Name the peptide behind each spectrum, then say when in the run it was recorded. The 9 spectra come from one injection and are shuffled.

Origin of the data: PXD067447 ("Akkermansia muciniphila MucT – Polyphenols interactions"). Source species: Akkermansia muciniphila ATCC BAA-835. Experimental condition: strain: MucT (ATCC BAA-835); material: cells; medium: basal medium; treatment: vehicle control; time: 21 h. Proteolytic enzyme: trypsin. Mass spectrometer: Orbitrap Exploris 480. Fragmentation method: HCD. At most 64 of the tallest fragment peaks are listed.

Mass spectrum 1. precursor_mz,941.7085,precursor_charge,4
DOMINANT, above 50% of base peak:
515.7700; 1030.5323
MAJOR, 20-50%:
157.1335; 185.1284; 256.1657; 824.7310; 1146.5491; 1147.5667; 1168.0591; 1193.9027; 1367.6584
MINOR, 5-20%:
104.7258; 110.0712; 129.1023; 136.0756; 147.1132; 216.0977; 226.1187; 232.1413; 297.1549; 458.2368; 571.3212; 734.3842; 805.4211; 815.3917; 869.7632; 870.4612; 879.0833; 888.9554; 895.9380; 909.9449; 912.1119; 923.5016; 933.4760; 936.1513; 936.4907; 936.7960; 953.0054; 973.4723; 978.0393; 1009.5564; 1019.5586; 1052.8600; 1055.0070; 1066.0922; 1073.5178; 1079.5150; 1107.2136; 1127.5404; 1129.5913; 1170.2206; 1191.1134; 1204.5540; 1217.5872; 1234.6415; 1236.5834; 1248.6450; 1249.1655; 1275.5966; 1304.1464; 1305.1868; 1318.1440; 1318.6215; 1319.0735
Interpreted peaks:
mz,ion
1030.5323,y9+
515.7700,y9++
185.1284,b2+
1193.9027,y32+++
1367.6584,b25++
1146.5491,y30+++
256.1657,b3+
157.1335,a2+
824.7310,b23+++
1168.0591,b22++
1170.2206,y31+++
110.0712,immonium H
805.4211,y7+
458.2368,y4+
879.0833,b24+++
912.1119,b25+++
734.3842,y6+
1217.5872,y20++
1129.5913,y10+
136.0756,immonium Y
909.9449,y15++
1127.5404,y29+++
933.4760,y8+
1236.5834,b23++
226.1187,internal PQ
973.4723,b19++
1055.0070,b20++
571.3212,y5+
297.1549,internal PQA
1079.5150,y18++
232.1413,y2+
Putative IDs:
1. LAAAGGADAARLEYLYSHDYPEHYVPQAYLPEGR (confidence 0.99)
Recorded at 34.2 min

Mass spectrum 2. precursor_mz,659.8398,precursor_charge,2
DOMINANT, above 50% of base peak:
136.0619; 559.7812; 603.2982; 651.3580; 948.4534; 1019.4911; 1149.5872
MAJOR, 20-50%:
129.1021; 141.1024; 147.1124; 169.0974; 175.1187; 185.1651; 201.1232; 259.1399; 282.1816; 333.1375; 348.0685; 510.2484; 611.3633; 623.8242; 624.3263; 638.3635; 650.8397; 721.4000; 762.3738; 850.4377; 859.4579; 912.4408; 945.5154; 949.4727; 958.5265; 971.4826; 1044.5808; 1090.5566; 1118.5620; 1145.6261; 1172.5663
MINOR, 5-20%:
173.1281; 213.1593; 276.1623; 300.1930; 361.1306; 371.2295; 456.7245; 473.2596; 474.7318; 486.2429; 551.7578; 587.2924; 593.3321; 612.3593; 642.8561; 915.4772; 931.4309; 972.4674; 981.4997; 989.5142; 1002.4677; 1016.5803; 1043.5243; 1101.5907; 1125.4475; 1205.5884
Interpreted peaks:
mz,ion
1019.4911,y8+
948.4534,y7+
603.2982,y10++
559.7812,y9++
129.1021,y1-H2O+
282.1816,b3-H2O+
762.3738,y6+
510.2484,y8++
201.1232,b2+
650.8397,p-H2O++
1172.5663,b10+
1118.5620,y9+
147.1124,y1+
300.1930,b3+
1205.5884,y10+
173.1281,a2+
1002.4677,y8-NH3+
371.2295,b4+
474.7318,y7++
915.4772,b8+
931.4309,y7-NH3+
1043.5243,b9+
Putative IDs:
1. LSVAWSRDQEK (confidence 0.99)
Further peaks fit a co-eluting peptide: VLTREQFAVTR [z=2] - y1+ 175.1187, b2+ 213.1593, y6+ 721.4000, y7+ 850.4377, b8+ 945.5154, b9+ 1044.5808, b10+ 1145.6261
Recorded at 17.6 min

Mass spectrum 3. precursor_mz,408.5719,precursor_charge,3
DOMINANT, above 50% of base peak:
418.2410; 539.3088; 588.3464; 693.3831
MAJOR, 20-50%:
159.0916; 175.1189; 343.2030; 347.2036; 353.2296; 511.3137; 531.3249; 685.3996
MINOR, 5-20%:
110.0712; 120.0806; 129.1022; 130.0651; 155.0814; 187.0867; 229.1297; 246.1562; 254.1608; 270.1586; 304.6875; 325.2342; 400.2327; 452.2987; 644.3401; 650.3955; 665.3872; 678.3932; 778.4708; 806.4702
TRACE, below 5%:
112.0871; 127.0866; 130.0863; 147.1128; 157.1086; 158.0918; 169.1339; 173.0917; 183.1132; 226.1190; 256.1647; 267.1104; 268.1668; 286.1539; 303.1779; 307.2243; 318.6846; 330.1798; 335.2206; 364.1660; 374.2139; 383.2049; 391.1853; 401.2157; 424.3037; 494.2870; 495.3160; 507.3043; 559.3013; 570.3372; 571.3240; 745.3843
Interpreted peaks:
mz,ion
418.2410,y4+
693.3831,b6+
539.3088,b4+
588.3464,y6+
353.2296,b3+
685.3996,y7+
511.3137,a4+
159.0916,immonium W
347.2036,y3+
531.3249,y5+
175.1189,y1+
343.2030,y7++
155.0814,internal PG
254.1608,b2+
778.4708,a7+
665.3872,a6+
246.1562,y2+
325.2342,a3+
400.2327,y4-H2O+
806.4702,b7+
270.1586,b4++
229.1297,y2-NH3+
335.2206,b3-H2O+
158.0918,y1-NH3+
173.0917,internal AT
401.2157,y4-NH3+
157.1086,y1-H2O+
127.0866,internal PG-CO
268.1668,internal PGI
570.3372,y6-H2O+
383.2049,internal PVW
330.1798,y3-NH3+
318.6846,b5++
112.0871,immonium R-NH3
571.3240,y6-NH3+
286.1539,internal VW
Putative IDs:
1. RPVWPGIATAR (confidence 0.99)
Recorded at 23.5 min

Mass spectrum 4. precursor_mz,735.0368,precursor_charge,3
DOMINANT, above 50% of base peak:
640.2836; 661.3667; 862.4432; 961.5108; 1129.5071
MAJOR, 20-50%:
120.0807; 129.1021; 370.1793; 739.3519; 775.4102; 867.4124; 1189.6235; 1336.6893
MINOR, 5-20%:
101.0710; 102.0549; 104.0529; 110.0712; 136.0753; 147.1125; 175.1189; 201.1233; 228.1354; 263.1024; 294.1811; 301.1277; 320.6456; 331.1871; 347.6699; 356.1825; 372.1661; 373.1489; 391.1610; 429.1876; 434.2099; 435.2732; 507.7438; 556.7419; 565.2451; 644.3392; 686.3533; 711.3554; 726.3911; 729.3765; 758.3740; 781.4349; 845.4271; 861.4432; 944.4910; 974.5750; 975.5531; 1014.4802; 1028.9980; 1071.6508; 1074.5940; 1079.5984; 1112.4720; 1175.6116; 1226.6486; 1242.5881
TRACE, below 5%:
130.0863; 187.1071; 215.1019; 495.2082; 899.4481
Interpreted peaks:
mz,ion
862.4432,y7+
640.2836,b6+
961.5108,y8+
661.3667,y5+
1129.5071,b10+
739.3519,b7+
120.0807,immonium F
867.4124,b8+
775.4102,y6+
1189.6235,y10+
370.1793,b7++
1336.6893,y11+
1074.5940,y9+
1242.5881,b11+
429.1876,b4+
101.0710,immonium Q
391.1610,internal QFD
110.0712,immonium H
175.1189,y1+
263.1024,internal FD
320.6456,b6++
711.3554,a7+
435.2732,y3+
301.1277,b2+
331.1871,y5++
434.2099,b8++
136.0753,immonium Y
228.1354,internal VQ
556.7419,b10-NH3++
507.7438,b9++
1014.4802,b9+
944.4910,y8-NH3+
372.1661,b3+
102.0549,immonium E
1112.4720,b10-NH3+
644.3392,y5-NH3+
187.1071,internal VS
Putative IDs:
1. HYAGPNVQFDIVSNPEFLR (confidence 0.99)
Recorded at 35.6 min

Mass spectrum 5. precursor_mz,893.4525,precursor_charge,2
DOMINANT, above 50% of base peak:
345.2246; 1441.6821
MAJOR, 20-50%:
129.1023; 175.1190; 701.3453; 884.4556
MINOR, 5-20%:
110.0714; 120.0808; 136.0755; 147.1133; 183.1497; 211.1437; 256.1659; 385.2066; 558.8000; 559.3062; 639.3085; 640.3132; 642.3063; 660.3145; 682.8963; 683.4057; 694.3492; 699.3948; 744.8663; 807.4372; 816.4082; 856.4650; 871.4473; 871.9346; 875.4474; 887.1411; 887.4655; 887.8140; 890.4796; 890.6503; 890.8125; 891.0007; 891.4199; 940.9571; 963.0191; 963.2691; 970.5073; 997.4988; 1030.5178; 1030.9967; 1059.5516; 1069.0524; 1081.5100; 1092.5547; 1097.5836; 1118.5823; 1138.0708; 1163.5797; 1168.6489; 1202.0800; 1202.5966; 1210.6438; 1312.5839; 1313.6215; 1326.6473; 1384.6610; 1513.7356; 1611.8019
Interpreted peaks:
mz,ion
345.2246,y3+
1441.6821,b13+
175.1190,y1+
884.4556,p-H2O++
701.3453,y12++
1313.6215,y11-NH3+
970.5073,y8+
136.0755,immonium Y
1384.6610,y12-NH3+
694.3492,y6+
1611.8019,b15+
256.1659,b3+
1210.6438,y10-NH3+
1092.5547,b10+
1163.5797,b11+
385.2066,b4+
660.3145,b7+
816.4082,b8+
1513.7356,y13-NH3+
1326.6473,b12+
807.4372,y7+
Putative IDs:
1. AALEACTRYLAYDLGR (confidence 0.99)
Recorded at 35.1 min

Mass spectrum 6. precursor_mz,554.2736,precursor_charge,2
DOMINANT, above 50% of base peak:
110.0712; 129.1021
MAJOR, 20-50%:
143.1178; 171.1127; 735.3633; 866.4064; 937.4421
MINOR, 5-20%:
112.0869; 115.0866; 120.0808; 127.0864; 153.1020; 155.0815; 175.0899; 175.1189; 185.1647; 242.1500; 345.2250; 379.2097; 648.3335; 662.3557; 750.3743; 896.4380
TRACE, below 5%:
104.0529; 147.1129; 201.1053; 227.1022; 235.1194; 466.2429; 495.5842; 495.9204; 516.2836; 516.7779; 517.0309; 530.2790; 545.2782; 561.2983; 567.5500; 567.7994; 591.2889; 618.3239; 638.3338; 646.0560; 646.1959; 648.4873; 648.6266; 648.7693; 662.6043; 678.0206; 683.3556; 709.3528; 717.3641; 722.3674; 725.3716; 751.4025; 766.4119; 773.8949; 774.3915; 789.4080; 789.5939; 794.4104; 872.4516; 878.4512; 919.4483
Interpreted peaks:
mz,ion
937.4421,y9+
735.3633,y7+
143.1178,a2+
171.1127,b2+
866.4064,y8+
242.1500,b3+
648.3335,y6+
345.2250,y3+
175.1189,y1+
112.0869,immonium R-NH3
153.1020,b2-H2O+
104.0529,immonium M
561.2983,y5+
Putative IDs:
1. AVAMSSTDGLR (confidence 0.90)
Recorded at 15.6 min

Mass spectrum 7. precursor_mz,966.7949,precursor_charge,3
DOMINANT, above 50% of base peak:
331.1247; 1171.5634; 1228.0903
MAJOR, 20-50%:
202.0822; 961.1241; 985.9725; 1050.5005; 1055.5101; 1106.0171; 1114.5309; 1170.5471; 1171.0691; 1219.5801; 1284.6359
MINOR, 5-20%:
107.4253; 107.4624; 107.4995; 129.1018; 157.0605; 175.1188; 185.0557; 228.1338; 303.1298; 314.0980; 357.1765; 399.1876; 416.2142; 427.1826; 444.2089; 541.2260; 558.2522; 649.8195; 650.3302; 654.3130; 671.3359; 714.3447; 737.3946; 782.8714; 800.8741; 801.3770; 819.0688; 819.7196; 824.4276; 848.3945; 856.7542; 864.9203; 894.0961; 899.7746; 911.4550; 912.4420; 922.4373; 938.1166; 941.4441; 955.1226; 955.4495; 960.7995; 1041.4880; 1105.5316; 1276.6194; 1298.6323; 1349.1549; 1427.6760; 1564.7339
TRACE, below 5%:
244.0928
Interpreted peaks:
mz,ion
331.1247,b3+
1228.0903,y21++
1171.5634,y20++ isotope
202.0822,b2+
961.1241,p-NH3+++
1114.5309,y19++
1171.0691,y20++
1055.5101,y10+
1170.5471,y11+
1050.5005,y18++
1106.0171,y19-NH3++
1284.6359,y22++
985.9725,y17++
1219.5801,y21-NH3++
444.2089,b4+
912.4420,y16++
848.3945,y15++
782.8714,y14++
1298.6323,y12+
314.0980,b3-NH3+
856.7542,y22+++
671.3359,b6+
960.7995,p-H2O+++
558.2522,b5+
649.8195,y12++
1349.1549,y23++
922.4373,b15++
911.4550,y8+
899.7746,y23+++
175.1188,y1+
824.4276,y7+
714.3447,y13++
541.2260,b5-NH3+
1427.6760,y13+
864.9203,b14++
185.0557,b2-NH3+
1041.4880,y18-H2O++
654.3130,b6-NH3+
737.3946,y6+
416.2142,a4+
427.1826,b4-NH3+
1564.7339,y14+
801.3770,b13++ isotope
357.1765,internal NEI
303.1298,a3+
800.8741,b13++
228.1338,internal IN
244.0928,internal NE
Putative IDs:
1. SNEINLQEFKMHEKDSGSSSYQIAR (confidence 0.99)
Recorded at 24.2 min

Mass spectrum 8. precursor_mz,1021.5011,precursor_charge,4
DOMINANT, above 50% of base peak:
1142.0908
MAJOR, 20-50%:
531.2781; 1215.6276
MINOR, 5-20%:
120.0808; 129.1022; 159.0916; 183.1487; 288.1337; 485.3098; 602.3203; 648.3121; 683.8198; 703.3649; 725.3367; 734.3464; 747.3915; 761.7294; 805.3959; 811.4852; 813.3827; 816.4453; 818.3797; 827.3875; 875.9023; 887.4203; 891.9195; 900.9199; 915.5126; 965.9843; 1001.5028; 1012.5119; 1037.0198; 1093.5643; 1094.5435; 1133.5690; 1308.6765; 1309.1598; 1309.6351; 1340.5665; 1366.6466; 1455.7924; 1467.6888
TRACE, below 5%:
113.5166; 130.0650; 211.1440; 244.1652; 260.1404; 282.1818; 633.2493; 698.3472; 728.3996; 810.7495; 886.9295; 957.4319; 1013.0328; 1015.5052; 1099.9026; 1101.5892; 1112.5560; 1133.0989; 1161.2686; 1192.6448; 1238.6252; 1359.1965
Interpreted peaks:
mz,ion
1142.0908,y21++
531.2781,y5+
1215.6276,y22++
900.9199,b16++
1037.0198,y19++
129.1022,y1-H2O+
159.0916,immonium W
703.3649,y7+
734.3464,b14++
827.3875,b15++
1001.5028,y18++
1455.7924,y13+
761.7294,y21+++
816.4453,y8+
1308.6765,y23++
1093.5643,y20++
1133.5690,y21-NH3++
602.3203,y6+
120.0808,immonium F
965.9843,y17++
818.3797,b15-H2O++
725.3367,b14-H2O++
891.9195,b16-H2O++
683.8198,b13++
747.3915,b6+
1467.6888,b14+
915.5126,y9+
648.3121,b5+
183.1487,internal PL-CO
288.1337,internal TW
1366.6466,b13+
1359.1965,y24++
260.1404,b2+
810.7495,y22+++
282.1818,internal PLA
1133.0989,y21-H2O++
211.1440,internal PL
728.3996,y13++
1101.5892,y10+
Putative IDs:
1. MKKMEVSTSTDGATWFPLAATENMPKEWVITAPEGTK (confidence 0.99)
Recorded at 39.2 min

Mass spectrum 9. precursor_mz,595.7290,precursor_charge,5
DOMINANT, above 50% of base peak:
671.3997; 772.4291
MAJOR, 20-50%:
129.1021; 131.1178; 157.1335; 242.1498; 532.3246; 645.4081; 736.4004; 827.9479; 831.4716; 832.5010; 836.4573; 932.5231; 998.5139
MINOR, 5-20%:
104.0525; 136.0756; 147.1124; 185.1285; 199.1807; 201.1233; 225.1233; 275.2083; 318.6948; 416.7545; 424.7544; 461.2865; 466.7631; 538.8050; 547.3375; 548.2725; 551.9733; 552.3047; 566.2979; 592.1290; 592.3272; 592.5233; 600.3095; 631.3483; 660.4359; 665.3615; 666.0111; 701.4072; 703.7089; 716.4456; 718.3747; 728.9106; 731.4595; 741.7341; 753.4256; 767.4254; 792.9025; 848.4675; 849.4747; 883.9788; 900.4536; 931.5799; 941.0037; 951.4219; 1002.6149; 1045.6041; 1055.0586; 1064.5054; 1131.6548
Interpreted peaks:
mz,ion
532.3246,y4+
129.1021,y1-H2O+
932.5231,y8+
831.4716,y7+
736.4004,b8-NH3+
157.1335,internal AI-CO
998.5139,y17++
645.4081,y5+
592.5233,p-NH3^5 isotope
716.4456,y6+
665.3615,b7-NH3+
849.4747,b9-NH3+
592.3272,p-NH3^5
848.4675,y14++
703.7089,y18+++
461.2865,y3+
566.2979,b6-NH3+
136.0756,immonium Y
1055.0586,y18++
466.7631,y8++
666.0111,y17+++
147.1124,y1+
900.4536,b17-NH3++
538.8050,b11-H2O++
275.2083,y2+
185.1285,internal AI
701.4072,y12++
424.7544,b9-H2O++
883.9788,y15++
1045.6041,y9+
631.3483,b13-H2O++
753.4256,b8+
592.1290,p-H2O^5
201.1233,internal TV
104.0525,immonium M
941.0037,y16++
Putative IDs:
1. QAGKPTVAILDNAYMKDLLTDALAWKK (confidence 0.99)
Further peaks fit a co-eluting peptide: IQSDPLEAVTAIMRLK [z=3] - b2+ 242.1498, y4+ 547.3375, y6+ 731.4595, y8+ 931.5799, y9+ 1002.6149, y10+ 1131.6548
Recorded at 46.4 min